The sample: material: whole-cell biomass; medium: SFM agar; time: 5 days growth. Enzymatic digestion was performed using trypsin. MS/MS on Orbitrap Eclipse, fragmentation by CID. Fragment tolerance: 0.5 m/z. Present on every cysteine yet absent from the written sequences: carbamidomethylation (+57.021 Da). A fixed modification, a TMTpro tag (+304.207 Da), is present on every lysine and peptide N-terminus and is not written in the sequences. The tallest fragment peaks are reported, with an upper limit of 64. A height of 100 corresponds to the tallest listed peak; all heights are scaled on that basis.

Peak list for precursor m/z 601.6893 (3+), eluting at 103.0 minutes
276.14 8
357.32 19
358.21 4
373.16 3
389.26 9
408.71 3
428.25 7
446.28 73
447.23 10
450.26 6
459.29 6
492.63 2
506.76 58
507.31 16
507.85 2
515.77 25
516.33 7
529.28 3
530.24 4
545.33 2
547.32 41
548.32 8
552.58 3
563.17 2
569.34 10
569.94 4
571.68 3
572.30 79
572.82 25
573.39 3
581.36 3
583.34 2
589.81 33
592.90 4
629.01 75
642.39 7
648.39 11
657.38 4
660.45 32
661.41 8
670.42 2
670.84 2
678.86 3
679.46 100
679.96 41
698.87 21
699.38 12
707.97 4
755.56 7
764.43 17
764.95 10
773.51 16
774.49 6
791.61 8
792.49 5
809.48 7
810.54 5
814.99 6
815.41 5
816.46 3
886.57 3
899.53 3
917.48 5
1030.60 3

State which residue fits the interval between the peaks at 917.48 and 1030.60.
gap=113.12; residue=leucine or isoleucine (L/I); residue mass=113.08

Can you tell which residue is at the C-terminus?
Arginine, written R.

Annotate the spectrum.
- y2, 276.14
- y3, 389.26
- y4-H2O, 428.25
- y4, 446.28
- y4+i, 447.23
- b7-H2O^2, 506.76
- b7^2, 515.77
- y5-H2O, 529.28
- y5, 547.32
- y5+i, 548.32
- y11-H2O^2, 569.34
- b8^2, 572.30
- b9^2, 629.01
- y6-H2O, 642.39
- b3, 648.39
- y6, 660.45
- y6+i, 661.41
- b10^2, 679.46
- b11-H2O^2, 698.87
- b11^2, 707.97
- b12^2, 764.43
- y7, 773.51
- y7+i, 774.49
- b13^2, 814.99
- y8, 886.57
- b6-H2O, 899.53
- b6, 917.48
- b7, 1030.60

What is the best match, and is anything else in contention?
EVDPATLLLTGLTR (confidence 99%)

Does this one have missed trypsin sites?
No, none.

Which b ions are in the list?
b3, b6, b7, b8, b9, b10, b11, b12 and b13.

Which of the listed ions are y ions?
y2, y3, y4, y5, y6, y7 and y8.

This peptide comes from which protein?
TldD/PmbA family protein (J4032_25130, A0ABY3WRW3), residues 384 to 397; the same sequence is also encoded elsewhere (other genes: 1).